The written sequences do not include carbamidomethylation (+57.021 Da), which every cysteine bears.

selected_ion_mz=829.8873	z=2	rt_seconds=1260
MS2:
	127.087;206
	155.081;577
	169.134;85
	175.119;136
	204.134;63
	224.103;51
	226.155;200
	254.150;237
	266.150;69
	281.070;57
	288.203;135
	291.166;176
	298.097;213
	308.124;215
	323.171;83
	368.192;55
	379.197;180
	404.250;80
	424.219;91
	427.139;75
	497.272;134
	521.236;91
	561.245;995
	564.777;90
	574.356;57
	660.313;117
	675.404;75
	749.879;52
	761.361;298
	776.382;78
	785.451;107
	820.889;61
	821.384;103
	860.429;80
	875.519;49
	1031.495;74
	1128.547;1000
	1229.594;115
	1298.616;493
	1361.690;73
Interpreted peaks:
204.134: y2 +GK
291.166: y3 +S
404.250: y4 +I
574.356: y6 +GL
675.404: y7 +T
875.519: y9 +TV
1361.690: y13
749.879: y14++ +H
298.097: b2 +CH
427.139: b3 +E
820.889: precursor-H2O++
821.384: precursor-NH3++
Plausible peptides:
#1 CHENNETVTGLISGK [90%]
Formula: C67H111N21O26S
Precursor error: -7.8 ppm
Matched intensity: 15%

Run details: Derived from Legionella pneumophila. enzyme=trypsin. Instrument used: Q Exactive. Fragmentation used: HCD.